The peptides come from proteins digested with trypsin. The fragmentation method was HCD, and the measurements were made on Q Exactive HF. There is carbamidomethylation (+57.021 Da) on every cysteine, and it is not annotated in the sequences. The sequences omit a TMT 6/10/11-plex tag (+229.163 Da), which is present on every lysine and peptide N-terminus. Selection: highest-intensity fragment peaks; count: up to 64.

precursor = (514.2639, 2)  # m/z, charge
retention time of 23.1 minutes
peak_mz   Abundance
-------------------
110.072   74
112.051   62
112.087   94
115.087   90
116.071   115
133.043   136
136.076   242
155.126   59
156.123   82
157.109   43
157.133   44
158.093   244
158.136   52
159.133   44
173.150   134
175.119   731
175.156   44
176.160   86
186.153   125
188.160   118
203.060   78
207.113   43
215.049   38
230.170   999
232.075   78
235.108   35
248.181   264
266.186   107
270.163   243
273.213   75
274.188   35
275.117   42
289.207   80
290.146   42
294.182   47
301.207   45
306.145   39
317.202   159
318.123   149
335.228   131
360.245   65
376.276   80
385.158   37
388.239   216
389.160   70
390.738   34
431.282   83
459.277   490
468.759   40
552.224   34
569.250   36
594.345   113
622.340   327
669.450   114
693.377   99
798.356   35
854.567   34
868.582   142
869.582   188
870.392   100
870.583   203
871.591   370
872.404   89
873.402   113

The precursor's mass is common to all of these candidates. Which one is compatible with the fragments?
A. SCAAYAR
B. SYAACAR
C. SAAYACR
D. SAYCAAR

SAAYACR, option C. b and y ion matches: 2 for A, 3 for B, 7 for C and 3 for D.

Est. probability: 0.99
Explained peaks: 112.087: Imm-R-NH3 | 133.043: Imm-C(cam) | 136.076: Imm-Y | 157.109: y1-H2O | 158.093: y1-NH3 | 175.119: y1 | 230.170: tag ion | 289.207: a1 | 306.145: int AAY | 317.202: b1 | 318.123: y2-NH3 | 360.245: a2 | 388.239: b2 | 389.160: y3-NH3 | 431.282: a3 | 459.277: b3 | 552.224: y4-NH3 | 569.250: y4 | 594.345: a4 | 622.340: b4 | 693.377: b5